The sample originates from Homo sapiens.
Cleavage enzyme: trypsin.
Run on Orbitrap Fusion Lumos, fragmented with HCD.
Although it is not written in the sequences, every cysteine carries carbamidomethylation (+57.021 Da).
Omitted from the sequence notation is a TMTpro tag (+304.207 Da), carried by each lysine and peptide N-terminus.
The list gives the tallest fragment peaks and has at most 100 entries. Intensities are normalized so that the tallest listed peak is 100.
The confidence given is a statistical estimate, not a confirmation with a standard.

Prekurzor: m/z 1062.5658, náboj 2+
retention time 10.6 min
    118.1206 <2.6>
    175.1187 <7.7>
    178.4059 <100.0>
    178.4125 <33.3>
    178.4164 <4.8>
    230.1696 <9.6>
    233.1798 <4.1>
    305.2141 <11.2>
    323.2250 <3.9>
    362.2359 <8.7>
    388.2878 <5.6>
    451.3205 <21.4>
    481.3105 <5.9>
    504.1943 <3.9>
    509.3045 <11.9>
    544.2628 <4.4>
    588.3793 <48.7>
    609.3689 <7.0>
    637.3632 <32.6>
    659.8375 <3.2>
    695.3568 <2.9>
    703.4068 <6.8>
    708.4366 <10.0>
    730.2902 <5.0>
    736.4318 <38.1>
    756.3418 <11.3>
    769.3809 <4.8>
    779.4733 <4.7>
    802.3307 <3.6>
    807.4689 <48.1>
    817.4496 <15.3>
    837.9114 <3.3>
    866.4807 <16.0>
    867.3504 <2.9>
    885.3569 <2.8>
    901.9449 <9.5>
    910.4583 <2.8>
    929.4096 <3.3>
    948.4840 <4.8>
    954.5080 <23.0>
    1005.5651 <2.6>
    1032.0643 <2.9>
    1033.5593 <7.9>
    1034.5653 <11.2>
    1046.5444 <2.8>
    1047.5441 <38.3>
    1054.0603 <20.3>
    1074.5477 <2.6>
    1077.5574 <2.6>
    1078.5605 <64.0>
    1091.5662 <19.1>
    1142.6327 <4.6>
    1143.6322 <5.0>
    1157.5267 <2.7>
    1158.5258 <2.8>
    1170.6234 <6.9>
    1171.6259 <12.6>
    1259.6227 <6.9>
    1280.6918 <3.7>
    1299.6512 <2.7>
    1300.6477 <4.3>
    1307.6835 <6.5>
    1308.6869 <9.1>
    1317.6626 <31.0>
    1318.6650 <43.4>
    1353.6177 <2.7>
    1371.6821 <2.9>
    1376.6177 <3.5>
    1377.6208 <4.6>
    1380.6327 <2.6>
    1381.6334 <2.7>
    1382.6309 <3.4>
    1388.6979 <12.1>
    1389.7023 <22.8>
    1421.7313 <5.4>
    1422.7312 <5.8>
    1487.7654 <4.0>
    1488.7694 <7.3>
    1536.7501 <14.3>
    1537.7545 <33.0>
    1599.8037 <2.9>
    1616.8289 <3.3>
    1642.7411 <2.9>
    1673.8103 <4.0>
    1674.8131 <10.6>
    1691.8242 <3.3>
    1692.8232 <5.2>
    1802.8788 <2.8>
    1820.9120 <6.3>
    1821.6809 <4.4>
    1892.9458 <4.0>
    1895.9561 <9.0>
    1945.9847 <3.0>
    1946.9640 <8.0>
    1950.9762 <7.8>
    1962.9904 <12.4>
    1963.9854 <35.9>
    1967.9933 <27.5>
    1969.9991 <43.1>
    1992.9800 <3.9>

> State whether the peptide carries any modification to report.
No, none to report.

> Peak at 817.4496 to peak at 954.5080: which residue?
Measured gap 137.0584 versus residue mass 137.0589: a match to histidine (H).

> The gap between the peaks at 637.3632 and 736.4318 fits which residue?
A difference of 99.0686 is observed; it matches valine (V), residue mass 99.0684.

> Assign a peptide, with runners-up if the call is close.
GFQVAPEHHNDHK
How sure: 99%

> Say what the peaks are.
tag ion (305.2141) | b1 (362.2359) | y1 (451.3205) | a2 (481.3105) | int HHND (504.1943) | b2 (509.3045) | y2 (588.3793) | a3 (609.3689) | b3 (637.3632) | y3 (703.4068) | a4 (708.4366) | int PEHHND (730.2902) | b4 (736.4318) | a5 (779.4733) | b5 (807.4689) | y4 (817.4496) | y5 (954.5080) | a7 (1005.5651) | b7 (1033.5593) | parent-NH3²⁺ (1054.0603) | y6-NH3 (1074.5477) | y6 (1091.5662) | a8 (1142.6327) | a8 iso1 (1143.6322) | b8 (1170.6234) | y8-H2O (1299.6512) | y8-NH3 (1300.6477) | b9 (1307.6835) | b9 iso1 (1308.6869) | y8 (1317.6626) | y8 iso1 (1318.6650) | y9-NH3 (1371.6821) | y9 (1388.6979) | b10 (1421.7313) | b10 iso1 (1422.7312) | y10 (1487.7654) | b11 (1536.7501) | b12 (1673.8103)

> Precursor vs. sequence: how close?
The theoretical value, m/z 1062.5652, yields a relative error of +0.6 ppm.

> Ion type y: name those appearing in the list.
y1, y2, y3, y4, y5, y6, y8, y9 and y10.

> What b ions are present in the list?
b1, b2, b3, b4, b5, b7, b8, b9, b10, b11 and b12.

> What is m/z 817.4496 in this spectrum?
Ion: y4. m/z: 817.4496. Corresponds to the last 4 residues (NDHK), charge 1+.